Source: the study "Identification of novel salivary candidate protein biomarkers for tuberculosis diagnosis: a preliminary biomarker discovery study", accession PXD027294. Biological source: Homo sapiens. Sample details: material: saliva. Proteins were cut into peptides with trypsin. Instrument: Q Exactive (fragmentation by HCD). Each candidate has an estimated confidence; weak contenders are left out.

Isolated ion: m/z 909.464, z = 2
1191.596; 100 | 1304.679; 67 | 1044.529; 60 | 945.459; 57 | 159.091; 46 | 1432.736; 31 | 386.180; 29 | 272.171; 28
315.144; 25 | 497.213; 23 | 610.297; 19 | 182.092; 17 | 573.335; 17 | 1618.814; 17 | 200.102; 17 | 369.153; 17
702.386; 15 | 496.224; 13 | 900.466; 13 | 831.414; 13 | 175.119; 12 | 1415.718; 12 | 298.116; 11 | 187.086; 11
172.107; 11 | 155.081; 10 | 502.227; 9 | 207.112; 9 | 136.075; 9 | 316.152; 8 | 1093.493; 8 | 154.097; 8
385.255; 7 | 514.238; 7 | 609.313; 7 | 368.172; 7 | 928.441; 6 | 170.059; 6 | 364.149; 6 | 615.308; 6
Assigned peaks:
175.119 → y1 +R
272.171 → y2 +P
385.255 → y3 +I
573.335 → y5 +ST
831.414 → y7 +EE
945.459 → y8 +N
1044.529 → y9 +V
1191.596 → y10 +F
1304.679 → y11 +L
1432.736 → y12 +Q
1618.814 → y13 +W
200.102 → b2 +QA
386.180 → b3 +W
514.238 → b4 +Q
928.441 → y8-NH3
1415.718 → y12-NH3
182.092 → b2-H2O
368.172 → b3-H2O
369.153 → b3-NH3
496.224 → b4-H2O
497.213 → b4-NH3
609.313 → b5-H2O
610.297 → b5-NH3
172.107 → a2
315.144 → internal WQ
159.091 → immonium W
Rank 1: QAWQLFVNEESTIPR
Assignment confidence: 0.99
Mods: none; Formula: C82H124N22O25; Theoretical neutral mass: 1816.9108 Da; Intensity explained: 84%; Cleavages seen: 11 of 14; Peptide ends: one end was not made by the enzyme